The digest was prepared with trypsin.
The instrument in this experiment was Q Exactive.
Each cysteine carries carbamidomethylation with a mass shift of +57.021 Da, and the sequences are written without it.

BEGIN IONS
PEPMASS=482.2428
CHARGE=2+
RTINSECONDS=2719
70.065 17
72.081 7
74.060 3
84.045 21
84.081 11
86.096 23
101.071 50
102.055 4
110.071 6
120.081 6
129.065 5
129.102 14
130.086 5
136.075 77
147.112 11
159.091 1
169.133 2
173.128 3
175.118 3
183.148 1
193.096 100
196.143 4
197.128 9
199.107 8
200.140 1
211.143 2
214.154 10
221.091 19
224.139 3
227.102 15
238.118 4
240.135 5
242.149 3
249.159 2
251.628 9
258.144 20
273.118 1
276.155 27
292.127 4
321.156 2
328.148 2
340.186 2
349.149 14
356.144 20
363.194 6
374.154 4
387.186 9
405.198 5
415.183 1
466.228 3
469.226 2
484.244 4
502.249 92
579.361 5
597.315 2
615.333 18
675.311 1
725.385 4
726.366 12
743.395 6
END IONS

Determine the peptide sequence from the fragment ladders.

The neutral mass of the precursor (m/z 482.2428, 2+) is 962.471 Da.

y ions in order from the C-terminus, measured from water plus a proton (19.018):
y1 147.112: +128.094 = K
y2 276.155: +129.043 = E
y3 405.198: +129.043 = E
y4 502.249: +97.051 = P
y5 615.333: +113.084 = L/I
y6 743.395: +128.062 = Q
Delta mass, final y ion to intact peptide (MH+): 220.08 = a gap (could be G + Y, in either order)

b series (read from the N-terminus; start 1.007, a proton):
b2 221.091: +220.084 = a gap (could be G + Y, in either order)
b3 349.149: +128.058 = Q

The steps fix <220.084>QLPEEK, where a mass stands for residues that they leave open. Mass does not tell L from I, so L stands for either.

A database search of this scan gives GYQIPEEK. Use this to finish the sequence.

220.084: GY, 220.085 by calculation
Peptide mass: 962.471 Da (calculated).

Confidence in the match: very high
Fragment matches: a2 (193.096), y4 (502.249), Y immonium (136.075), Q immonium (101.071), y2 (276.155), L/I immonium (86.096), E-18 immonium (84.045), y2-18 (258.144), int(PEE) (356.144), b2 (221.091), y5 (615.333), P immonium (70.065), int(PE) (227.102), b3 (349.149), y1-18 (129.102), y6-17 (726.366), y1 (147.112), K-17 immonium (84.081), int(QI-28) (214.154), y4^2 (251.628), y3-18 (387.186), int(PE-28) (199.107), y6 (743.395), y6-18^2 (363.194), y1-17 (130.086), y3 (405.198), E immonium (102.055), y6-18 (725.385), int(YQ) (292.127), int(QI) (242.149), int(IP) (211.143), int(IPEE) (469.226), int(IPE) (340.186), a3 (321.156), int(IP-28) (183.148)